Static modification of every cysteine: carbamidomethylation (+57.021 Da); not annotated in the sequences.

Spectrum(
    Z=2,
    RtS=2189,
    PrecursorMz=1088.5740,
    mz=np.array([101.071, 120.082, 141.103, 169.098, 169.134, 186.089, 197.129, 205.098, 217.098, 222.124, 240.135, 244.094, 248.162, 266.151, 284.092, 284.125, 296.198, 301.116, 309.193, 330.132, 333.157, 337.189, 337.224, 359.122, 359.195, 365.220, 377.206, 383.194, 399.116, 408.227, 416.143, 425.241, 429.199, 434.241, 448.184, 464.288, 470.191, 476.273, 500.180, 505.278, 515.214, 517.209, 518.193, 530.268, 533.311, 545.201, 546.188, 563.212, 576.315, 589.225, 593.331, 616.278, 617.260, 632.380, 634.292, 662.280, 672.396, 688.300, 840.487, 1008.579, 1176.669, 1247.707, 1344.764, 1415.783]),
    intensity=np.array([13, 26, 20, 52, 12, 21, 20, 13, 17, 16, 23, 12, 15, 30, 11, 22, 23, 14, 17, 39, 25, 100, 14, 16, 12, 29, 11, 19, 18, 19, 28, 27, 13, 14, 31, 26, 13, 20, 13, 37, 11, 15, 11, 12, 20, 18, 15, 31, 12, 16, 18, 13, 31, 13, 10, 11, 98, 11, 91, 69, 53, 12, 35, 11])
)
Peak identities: y2 +TK = 248.162, y3 +E = 377.206, y4 +V = 476.273, y6 +PV = 672.396, y8 +PA = 840.487, y10 +PA = 1008.579, y12 +PA = 1176.669, y13 +A = 1247.707, y14 +P = 1344.764, y15 +A = 1415.783, b2 +FG = 205.098, b3 +Q = 333.157, b4 +D = 448.184, b5 +D = 563.212, b6 +V = 662.280, y3-18 = 359.195, b5-18 = 545.201, b5-17 = 546.188, int. APA = 240.135, int. PAP = 266.151, int. PVV = 296.198, int. GQD = 301.116, int. DDV = 330.132, int. APAP = 337.189, int. QDD = 359.122, int. PAPV = 365.220, int. GQDD = 416.143, int. PVVE = 425.241, int. DDVV = 429.199, int. PAPAP = 434.241, int. PAPVV = 464.288, int. PAPAPA = 505.278, int. PAPAPV = 533.311, int. PAPVVE = 593.331, immonium Q = 101.071, immonium F = 120.082
Peptide: FGQDDVVAPAPAPAPAPVVETK
Chance of being right: 99%
Modifications: none
Monoisotopic mass: 2175.1212 Da
Precursor error: +5.6 ppm
Intensity explained: 70%
Cleavages seen: 15 of 21
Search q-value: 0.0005
Neutral mass: 2175.133 Da
Residues the ladder does not order: F1-G2, P11-A12, P13-A14, P15-A16, P17-V18, T21-K22

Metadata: Peptides were produced with trypsin as the protease. The measurements used LTQ Orbitrap Elite as the mass spectrometer and HCD for fragmentation.